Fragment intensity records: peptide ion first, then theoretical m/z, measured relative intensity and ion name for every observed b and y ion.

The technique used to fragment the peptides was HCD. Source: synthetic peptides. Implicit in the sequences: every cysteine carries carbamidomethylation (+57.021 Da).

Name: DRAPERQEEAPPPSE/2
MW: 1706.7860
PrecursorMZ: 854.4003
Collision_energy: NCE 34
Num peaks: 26
148.060 24 y1
235.092 15 y2
272.135 88 b2
332.145 105 y3
343.172 69 b3
427.217 19 b7++
429.198 528 y4
491.739 70 b8++
526.251 802 y5
556.260 157 b9++
569.268 95 b5
570.270 10 y10++
591.779 105 b10++
597.288 70 y6
640.305 183 b11++
688.831 146 b12++
725.369 19 b6
737.358 52 b13++
780.874 91 b14++
796.887 999 y14++
982.470 38 b8
1111.513 46 b9
1139.533 45 y10
1182.550 79 b10
1365.628 30 y12
1436.665 27 y13

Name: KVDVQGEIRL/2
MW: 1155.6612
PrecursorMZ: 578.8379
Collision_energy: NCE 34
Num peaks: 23
132.102 17 y1
228.171 157 b2
288.203 124 y2
294.179 5 y5++
314.177 20 b6++
343.198 195 b3
358.208 7 y6++
378.698 3 b7++
401.287 344 y3
407.743 3 y7++
442.266 75 b4
513.291 66 b9++
514.790 4 y9++
530.330 31 y4
570.325 251 b5
587.351 388 y5
627.346 5 b6
715.410 449 y6
756.389 46 b7
814.478 439 y7
869.473 14 b8
929.505 999 y8
1028.573 422 y9

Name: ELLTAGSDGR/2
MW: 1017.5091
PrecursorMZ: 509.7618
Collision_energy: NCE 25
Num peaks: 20
175.119 7 y1
232.140 156 y2
243.134 672 b2
281.633 8 y6++
332.156 126 y7++
347.167 44 y3
356.218 143 b3
388.698 155 y8++
434.199 95 y4
445.241 11 y9++
457.266 62 b4
491.221 999 y5
528.303 29 b5
562.258 819 y6
585.324 5 b6
663.306 911 y7
672.356 2 b7
776.390 418 y8
787.383 2 b8
889.474 5 y9

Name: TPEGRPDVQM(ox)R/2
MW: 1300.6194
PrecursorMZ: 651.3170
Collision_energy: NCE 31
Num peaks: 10
175.119 225 y1
487.745 680 y8++
541.273 240 b5
549.281 722 y4
552.267 141 y9++
600.793 65 y10++
753.353 999 b7
761.361 278 y6
980.480 65 b9
1127.515 89 b10

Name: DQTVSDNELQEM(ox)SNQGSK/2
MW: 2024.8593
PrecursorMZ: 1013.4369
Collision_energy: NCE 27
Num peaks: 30
147.113 93 y1
234.145 147 y2
244.093 872 b2
291.166 538 y3
345.140 922 b3
419.225 265 y4
444.209 266 b4
531.241 167 b5
533.268 218 y5
620.300 725 y6
646.268 114 b6
760.311 47 b7
767.335 471 y7
791.836 139 y14++
841.370 145 y15++
889.353 366 b8
891.894 212 y16++
896.378 903 y8
1002.437 147 b9
1024.436 945 y9
1130.496 84 b10
1137.521 737 y10
1259.539 91 b11
1266.563 273 y11
1380.606 323 y12
1406.574 36 b12
1495.633 263 y13
1582.665 999 y14
1681.733 126 y15
1782.781 60 y16

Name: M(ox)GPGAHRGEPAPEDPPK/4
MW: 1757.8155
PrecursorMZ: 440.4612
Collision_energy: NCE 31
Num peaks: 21
147.113 111 y1
171.113 18 y3++
205.064 35 b2
244.166 220 y2
284.121 10 b6++
303.805 73 b9+++
336.156 122 b10+++
341.218 999 y3
341.674 142 y6++
359.138 12 b4
390.682 18 b8++
435.200 51 b13+++
455.203 414 b9++
456.245 34 y4
503.730 224 b10++
539.248 300 b11++
585.288 59 y5
682.341 281 y6
723.336 7 b7
753.378 9 y7
909.400 27 b9

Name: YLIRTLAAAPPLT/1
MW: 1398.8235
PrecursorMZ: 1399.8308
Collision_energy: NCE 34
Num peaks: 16
233.150 18 y2
277.155 156 b2
330.202 111 y3
390.239 54 b3
427.255 999 y4
498.292 35 y5
546.340 193 b4
647.388 72 b5
760.472 48 b6
831.509 113 b7
902.546 239 b8
973.583 454 b9
1010.599 30 y10
1070.636 29 b10
1123.683 38 y11
1280.772 152 b12

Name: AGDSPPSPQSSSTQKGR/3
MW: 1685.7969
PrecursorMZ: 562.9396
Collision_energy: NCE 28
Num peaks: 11
129.066 42 b2
244.093 109 b3
331.125 149 b4
428.178 38 b5
538.278 85 y10++
581.794 48 y11++
630.321 523 y12++
678.847 999 y13++
722.363 147 y14++
779.876 47 y15++
808.387 44 y16++

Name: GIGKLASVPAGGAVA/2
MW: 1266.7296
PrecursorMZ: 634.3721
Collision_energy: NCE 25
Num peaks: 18
171.113 53 b2
189.123 415 y2
228.134 40 b3
260.160 35 y3
317.182 15 y4
447.774 34 b10++
476.285 47 b11++
504.795 509 b12++
540.314 999 b13++
542.293 89 y7
589.848 261 b14++
627.382 22 b7
726.451 113 b8
728.394 23 y9
894.541 37 b10
951.562 47 b11
1008.584 157 b12
1079.621 839 b13